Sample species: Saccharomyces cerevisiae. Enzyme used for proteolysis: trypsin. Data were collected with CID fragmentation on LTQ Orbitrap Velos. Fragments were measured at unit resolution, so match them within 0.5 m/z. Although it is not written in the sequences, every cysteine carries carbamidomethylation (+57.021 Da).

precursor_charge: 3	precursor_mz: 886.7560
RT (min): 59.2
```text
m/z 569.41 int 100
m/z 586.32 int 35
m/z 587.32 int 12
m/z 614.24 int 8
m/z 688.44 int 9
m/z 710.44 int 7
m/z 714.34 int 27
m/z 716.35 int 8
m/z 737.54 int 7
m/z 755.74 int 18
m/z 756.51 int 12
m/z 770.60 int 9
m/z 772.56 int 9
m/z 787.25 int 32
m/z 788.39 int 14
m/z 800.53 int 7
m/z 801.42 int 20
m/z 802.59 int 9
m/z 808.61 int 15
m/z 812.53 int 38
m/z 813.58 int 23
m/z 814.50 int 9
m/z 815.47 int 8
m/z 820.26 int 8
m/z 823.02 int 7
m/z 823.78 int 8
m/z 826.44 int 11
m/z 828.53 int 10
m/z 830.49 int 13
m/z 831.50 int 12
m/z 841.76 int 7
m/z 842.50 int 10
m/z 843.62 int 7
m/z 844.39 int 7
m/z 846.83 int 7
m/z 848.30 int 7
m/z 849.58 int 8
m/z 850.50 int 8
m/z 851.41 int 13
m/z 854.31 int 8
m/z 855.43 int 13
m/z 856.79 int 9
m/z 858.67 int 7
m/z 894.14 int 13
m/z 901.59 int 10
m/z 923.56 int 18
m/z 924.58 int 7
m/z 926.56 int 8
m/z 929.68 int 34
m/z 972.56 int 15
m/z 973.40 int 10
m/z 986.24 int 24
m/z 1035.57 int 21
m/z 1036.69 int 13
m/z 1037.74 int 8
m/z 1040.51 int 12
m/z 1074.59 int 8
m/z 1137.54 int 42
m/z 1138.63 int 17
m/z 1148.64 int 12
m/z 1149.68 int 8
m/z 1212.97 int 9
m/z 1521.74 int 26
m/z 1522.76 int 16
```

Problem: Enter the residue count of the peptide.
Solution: Residue count: 23.

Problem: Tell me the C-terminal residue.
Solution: It is arginine (R).

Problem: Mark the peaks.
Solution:
569.41 → y10²⁺
587.32 → y5
688.44 → b6
716.35 → y6
755.74 → y13²⁺
801.42 → b7
802.59 → b7+i
812.53 → y14²⁺
830.49 → y7
849.58 → b15-H2O²⁺
855.43 → b8-NH3
858.67 → b15²⁺
894.14 → y15²⁺
929.68 → y16²⁺
986.24 → y17²⁺
1035.57 → b9
1040.51 → y9
1137.54 → y10
1138.63 → y10+i
1148.64 → b10
1149.68 → b10+i
1212.97 → y21²⁺
1521.74 → b13
1522.76 → b13+i

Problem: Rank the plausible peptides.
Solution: AYPDLQIAYLDEEPPLNEGEEPR - very high